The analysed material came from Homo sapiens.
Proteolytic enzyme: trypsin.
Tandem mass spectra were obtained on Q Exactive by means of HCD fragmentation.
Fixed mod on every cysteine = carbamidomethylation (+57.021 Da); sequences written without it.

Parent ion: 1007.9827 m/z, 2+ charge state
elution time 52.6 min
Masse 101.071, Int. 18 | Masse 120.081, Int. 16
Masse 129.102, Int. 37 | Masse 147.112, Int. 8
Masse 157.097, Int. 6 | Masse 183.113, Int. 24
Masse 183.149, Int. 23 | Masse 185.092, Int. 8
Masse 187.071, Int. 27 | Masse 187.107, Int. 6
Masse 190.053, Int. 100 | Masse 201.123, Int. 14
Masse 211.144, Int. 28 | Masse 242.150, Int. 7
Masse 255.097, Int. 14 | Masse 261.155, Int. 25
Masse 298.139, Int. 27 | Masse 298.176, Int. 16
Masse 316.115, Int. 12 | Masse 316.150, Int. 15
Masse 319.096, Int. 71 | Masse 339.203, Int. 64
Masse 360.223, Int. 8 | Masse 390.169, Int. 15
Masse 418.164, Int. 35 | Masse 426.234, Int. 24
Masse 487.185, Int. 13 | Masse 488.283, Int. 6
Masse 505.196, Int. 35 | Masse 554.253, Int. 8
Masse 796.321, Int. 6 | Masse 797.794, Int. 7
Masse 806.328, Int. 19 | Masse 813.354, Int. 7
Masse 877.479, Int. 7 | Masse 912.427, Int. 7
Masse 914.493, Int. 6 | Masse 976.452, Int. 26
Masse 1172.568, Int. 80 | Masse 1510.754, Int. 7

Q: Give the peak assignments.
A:
190.053,b_1
1172.568,y_10
319.096,b_2
339.203,internal PLQ
129.102,y_1-H2O
418.164,b_3
505.196,b_4
211.144,internal PL
298.139,internal EVS-H2O
976.452,y_8
261.155,y_2
426.234,internal SPLQ
183.149,internal PL-CO
101.071,immonium Q
298.176,internal SPL
390.169,a_3
316.150,internal EVS
255.097,b_2-CH4SO
487.185,b_4-H2O
185.092,internal SP
360.223,y_3
554.253,internal PVNEN
147.112,y_1
1510.754,y_13
242.150,internal LQ
488.283,y_4
157.097,internal SP-CO
187.107,internal VS

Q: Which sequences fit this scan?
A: [+42.0106]-M[+15.9949]EVSPLQPVNENMQVNK
Probability: 99%

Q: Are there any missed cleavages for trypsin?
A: None.